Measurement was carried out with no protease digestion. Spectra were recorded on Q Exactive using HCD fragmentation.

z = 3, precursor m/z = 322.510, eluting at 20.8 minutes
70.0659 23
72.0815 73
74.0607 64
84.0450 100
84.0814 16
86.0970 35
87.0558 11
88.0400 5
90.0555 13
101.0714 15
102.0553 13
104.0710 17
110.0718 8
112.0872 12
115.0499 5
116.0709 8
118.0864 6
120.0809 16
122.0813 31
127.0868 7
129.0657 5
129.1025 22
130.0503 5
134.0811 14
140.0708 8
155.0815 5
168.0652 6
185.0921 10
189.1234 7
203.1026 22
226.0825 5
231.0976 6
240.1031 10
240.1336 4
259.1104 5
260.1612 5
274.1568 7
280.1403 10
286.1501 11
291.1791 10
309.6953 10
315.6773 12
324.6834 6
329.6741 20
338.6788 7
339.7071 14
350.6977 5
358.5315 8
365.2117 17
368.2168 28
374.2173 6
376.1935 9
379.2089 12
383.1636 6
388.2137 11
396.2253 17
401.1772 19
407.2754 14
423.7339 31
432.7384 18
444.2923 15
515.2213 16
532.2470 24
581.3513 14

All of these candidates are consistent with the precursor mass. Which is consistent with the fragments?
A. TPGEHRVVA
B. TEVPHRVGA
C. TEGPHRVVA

C, TEGPHRVVA.

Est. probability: 99%
Peak assignments: 70.0659 imm(P); 72.0815 imm(V); 74.0607 a1+; 84.0450 imm(E-H2O); 90.0555 y1+; 102.0553 imm(E); 110.0718 imm(H); 112.0872 imm(R-NH3); 189.1234 y2+; 203.1026 a2+; 231.0976 b2+; 291.1791 y5++; 339.7071 y6++; 368.2168 y7++; 423.7339 y8-H2O++; 432.7384 y8++; 444.2923 y4+; 581.3513 y5+